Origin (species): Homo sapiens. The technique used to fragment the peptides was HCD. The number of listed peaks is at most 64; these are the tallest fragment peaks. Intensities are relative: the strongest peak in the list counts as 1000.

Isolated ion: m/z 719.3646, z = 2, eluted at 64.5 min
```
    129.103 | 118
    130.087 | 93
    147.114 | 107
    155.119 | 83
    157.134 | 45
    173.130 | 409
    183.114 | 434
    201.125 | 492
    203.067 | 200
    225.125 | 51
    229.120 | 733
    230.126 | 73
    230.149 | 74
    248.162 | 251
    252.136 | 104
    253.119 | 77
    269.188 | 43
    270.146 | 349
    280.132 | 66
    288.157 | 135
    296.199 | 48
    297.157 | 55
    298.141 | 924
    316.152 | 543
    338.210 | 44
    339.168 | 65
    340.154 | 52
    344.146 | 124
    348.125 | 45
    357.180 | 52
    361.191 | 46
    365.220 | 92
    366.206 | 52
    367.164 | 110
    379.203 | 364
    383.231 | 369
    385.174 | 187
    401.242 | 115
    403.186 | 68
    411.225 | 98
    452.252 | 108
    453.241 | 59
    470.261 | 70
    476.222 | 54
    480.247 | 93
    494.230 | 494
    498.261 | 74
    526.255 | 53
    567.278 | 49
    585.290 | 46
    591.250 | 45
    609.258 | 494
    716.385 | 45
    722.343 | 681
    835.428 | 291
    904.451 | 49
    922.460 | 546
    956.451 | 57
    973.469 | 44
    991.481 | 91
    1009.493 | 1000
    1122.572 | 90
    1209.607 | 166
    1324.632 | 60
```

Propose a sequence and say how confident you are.
IDSLSSLLDDMTK (prob. 99%)

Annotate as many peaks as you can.
147.11: y1+; 248.16: y2+; 379.20: y3+; 494.23: y4+; 609.26: y5+; 722.34: y6+; 835.43: y7+; 922.46: y8+; 1009.49: y9+; 1122.57: y10+; 1209.61: y11+; 1324.63: y12+; 229.12: b2+; 316.15: b3+; 716.39: b7+; 129.10: y1-H2O+; 130.09: y1-NH3+; 230.15: y2-H2O+; 361.19: y3-H2O+; 476.22: y4-H2O+; 591.25: y5-H2O+; 904.45: y8-H2O+; 991.48: y9-H2O+; 298.14: b3-H2O+; 411.23: b4-H2O+; 498.26: b5-H2O+; 585.29: b6-H2O+; 201.13: a2+; 288.16: a3+; 203.07: int. DS; 344.15: int. LDD; 348.13: int. DMT; 401.24: int. LSSL; 403.19: int. DSLS

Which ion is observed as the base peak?
The peak at m/z 1009.493 belongs to y9+, i.e. the last 9 residues (SSLLDDMTK), charge 1+.